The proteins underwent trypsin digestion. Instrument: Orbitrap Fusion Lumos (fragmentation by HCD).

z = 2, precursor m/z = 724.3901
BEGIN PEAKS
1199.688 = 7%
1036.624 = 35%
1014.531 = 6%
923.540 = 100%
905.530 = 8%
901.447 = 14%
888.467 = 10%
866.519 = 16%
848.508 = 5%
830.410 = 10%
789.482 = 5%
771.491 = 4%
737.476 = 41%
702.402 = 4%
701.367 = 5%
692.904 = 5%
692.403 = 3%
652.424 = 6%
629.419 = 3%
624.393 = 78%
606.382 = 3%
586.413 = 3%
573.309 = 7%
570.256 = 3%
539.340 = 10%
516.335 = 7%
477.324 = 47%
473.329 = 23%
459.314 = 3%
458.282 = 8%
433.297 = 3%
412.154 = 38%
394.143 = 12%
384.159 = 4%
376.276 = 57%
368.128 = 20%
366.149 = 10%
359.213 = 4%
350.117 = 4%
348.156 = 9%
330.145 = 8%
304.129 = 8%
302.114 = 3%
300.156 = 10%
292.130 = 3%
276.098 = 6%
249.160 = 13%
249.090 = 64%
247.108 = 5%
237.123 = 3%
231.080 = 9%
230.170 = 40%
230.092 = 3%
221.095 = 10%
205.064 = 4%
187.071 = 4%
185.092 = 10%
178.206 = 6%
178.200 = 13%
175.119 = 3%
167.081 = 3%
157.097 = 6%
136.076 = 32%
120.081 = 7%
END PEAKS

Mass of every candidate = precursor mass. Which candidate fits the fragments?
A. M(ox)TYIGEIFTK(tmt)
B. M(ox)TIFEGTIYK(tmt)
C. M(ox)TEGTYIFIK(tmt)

(A)
Matched b and y fragment ions: 10 for A, 5 for B and 3 for C.

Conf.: 0.99
Fragment annotation: 120.081 (F immonium), 136.076 (Y immonium), 185.092 (b2-CH4SO), 187.071 (internal-GE), 221.095 (a2), 230.170 (whole tag), 231.080 (b2-H2O), 249.090 (b2), 300.156 (internal-IGE), 348.156 (b3-CH4SO), 376.276 (y1), 384.159 (a3), 394.143 (b3-H2O), 412.154 (b3), 459.314 (y2-H2O), 477.324 (y2), 606.382 (y3-H2O), 624.393 (y3), 737.476 (y4), 848.508 (y5-H2O), 866.519 (y5), 905.530 (y6-H2O), 923.540 (y6), 1036.624 (y7), 1199.688 (y8)